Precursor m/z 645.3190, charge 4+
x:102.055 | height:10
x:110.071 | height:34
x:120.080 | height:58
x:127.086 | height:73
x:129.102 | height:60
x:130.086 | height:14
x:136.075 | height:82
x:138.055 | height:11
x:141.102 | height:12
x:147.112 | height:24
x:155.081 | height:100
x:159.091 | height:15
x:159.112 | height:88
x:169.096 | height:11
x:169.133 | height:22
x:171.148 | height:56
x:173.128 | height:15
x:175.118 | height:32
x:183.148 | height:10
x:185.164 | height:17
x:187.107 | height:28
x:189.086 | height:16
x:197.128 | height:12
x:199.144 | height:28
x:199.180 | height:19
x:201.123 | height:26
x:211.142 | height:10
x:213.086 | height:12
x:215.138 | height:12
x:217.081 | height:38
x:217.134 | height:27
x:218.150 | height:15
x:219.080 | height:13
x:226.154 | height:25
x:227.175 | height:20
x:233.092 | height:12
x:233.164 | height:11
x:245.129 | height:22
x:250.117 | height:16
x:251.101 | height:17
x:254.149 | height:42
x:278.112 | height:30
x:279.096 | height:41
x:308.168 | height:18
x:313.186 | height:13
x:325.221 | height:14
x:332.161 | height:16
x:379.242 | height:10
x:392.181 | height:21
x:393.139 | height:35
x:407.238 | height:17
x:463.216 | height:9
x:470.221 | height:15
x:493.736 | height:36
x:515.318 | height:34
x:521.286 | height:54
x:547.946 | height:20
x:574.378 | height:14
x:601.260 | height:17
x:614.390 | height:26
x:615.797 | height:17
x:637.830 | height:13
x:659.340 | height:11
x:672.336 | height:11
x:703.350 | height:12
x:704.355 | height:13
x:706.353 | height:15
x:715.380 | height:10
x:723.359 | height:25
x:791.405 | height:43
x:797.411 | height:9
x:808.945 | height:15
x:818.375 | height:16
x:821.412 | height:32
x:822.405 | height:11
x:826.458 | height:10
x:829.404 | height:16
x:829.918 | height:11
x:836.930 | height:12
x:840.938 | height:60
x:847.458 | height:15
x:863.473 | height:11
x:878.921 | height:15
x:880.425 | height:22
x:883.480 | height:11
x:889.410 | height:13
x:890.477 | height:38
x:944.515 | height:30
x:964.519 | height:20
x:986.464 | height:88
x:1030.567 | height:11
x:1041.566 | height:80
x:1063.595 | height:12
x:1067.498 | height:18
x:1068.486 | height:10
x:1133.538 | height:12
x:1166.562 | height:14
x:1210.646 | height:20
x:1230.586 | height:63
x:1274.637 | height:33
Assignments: E immonium at 102.055, Y immonium at 136.075, y1 at 175.118, a2 at 251.101, y7³⁺ at 254.149, b2 at 279.096, int(IAM[Oxidation]) at 332.161, b3 at 392.181, b4 at 463.216, int(PDEK) at 470.221, y10²⁺ at 521.286, y15³⁺ at 547.946, int(PDEKM) at 601.260, b6-CH4SO at 659.340, y13²⁺ at 715.380, y15²⁺ at 821.412, b7 at 822.405, y8 at 847.458, y16²⁺ at 878.921, y9 at 944.515, y10 at 1041.566
Best hit: YDIAM[Oxidation]LVDPDEKMPPSDASALKR, 98%
PTMs: oxidation on M5; Monoisotopic mass: 2577.2455 Da; Error: +0.5 ppm; Intensity explained: 23%; Bond coverage: 11 of 22; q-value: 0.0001; Protein's organism: Vibrio cholerae; Observed mass: 2577.247 Da

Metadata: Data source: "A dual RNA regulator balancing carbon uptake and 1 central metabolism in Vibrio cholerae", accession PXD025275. Material from Vibrio cholerae O1 biovar El Tor str. N16961 was analysed. Recorded for this sample: material: cell lysate immunoprecipitate; genotype: wild type with SPA-tagged vcdP over-expression plasmid; treatment: anti-FLAG pull-down; medium: LB; time: mid-log phase. Cleaved with trypsin. Tandem mass spectra were obtained on Q Exactive Plus by means of HCD fragmentation.